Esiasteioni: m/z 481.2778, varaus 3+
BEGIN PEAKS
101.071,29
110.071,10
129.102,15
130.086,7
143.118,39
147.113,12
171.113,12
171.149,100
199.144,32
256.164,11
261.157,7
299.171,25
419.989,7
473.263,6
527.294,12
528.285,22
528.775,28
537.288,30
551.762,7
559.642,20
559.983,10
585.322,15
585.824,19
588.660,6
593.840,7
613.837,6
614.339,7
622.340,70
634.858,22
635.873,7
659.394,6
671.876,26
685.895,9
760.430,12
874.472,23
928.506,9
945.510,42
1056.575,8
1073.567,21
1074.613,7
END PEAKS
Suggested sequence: VVGIQANTERINK - near certain, 99%
Modifications: none
Calculated mass: 1440.8049 Da
Mass error: +4.6 ppm
Protein's organism: Homo sapiens
Precursor neutral mass: 1440.812 Da
Order taken from the database: T8-I11
Peak labels:
* 147.113 = y(1)
* 261.157 = y(2)
* 760.430 = y(6)
* 874.472 = y(7)
* 945.510 = y(8)
* 473.263 = y(8)++
* 1073.567 = y(9)
* 537.288 = y(9)++
* 622.340 = y(11)++
* 671.876 = y(12)++
* 199.144 = b(2)
* 256.164 = b(3)
* 129.102 = y(1)-H2O
* 130.086 = y(1)-NH3
* 528.285 = y(9)-H2O++
* 528.775 = y(9)-NH3++
* 585.322 = y(10)-NH3++
* 171.149 = a(2)
* 143.118 = int(GI-CO)
* 171.113 = int(GI)
* 299.171 = int(GIQ)
* 101.071 = Q immonium
* 585.824 = y(10)-NH3++ 13C

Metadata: Organism of origin: Homo sapiens. Frag. method: HCD.